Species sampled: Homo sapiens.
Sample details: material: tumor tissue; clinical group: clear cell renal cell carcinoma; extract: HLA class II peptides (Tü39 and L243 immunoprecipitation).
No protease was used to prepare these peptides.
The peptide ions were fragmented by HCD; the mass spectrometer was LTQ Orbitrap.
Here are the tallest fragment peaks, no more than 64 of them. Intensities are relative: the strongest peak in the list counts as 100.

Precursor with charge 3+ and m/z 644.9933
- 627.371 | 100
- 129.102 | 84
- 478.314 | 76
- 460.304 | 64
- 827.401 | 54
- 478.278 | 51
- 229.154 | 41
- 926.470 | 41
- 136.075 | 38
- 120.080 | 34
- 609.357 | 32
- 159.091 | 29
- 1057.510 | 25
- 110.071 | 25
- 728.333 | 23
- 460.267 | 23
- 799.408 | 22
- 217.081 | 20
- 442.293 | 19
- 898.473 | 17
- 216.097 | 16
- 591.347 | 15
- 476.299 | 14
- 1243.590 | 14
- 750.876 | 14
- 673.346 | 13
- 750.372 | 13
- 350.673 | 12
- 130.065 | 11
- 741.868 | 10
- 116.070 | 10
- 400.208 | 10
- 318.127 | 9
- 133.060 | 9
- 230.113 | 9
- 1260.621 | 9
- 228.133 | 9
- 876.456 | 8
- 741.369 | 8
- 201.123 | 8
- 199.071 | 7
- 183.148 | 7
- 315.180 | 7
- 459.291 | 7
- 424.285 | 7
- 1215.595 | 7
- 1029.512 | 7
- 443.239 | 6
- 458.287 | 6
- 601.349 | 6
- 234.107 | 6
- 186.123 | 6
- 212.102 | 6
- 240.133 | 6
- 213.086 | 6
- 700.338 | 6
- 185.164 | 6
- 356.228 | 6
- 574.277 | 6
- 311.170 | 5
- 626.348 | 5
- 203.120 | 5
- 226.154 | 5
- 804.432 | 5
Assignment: SSSRFYVVMWKQVTQS 0.90
Modifications: none
Explained intensity: 38%
Protein's organism: Homo sapiens
Observed mass: 1931.958 Da
Order not shown by the fragments: S1-Y6, K11-Q12, V13-T14, Q15-S16
Peak annotations: b7 = 827.401, b8 = 926.470, imm(Y) = 136.075, imm(F) = 120.080, imm(W) = 159.091, b9 = 1057.510, b6 = 728.333, a7 = 799.408, y2-NH3 = 217.081, a8 = 898.473, y2-H2O = 216.097, b10 = 1243.590, b12++ iso1 = 750.876, y6-NH3 = 673.346, b12++ = 750.372, b12-NH3++ = 741.868, y3-NH3 = 318.127, y7 = 876.456, b12-H2O++ = 741.369, a10 = 1215.595, a9 = 1029.512, int(WKQ) = 443.239, y2 = 234.107, a6 = 700.338, int(KQV) = 356.228, int(MWKQ) = 574.277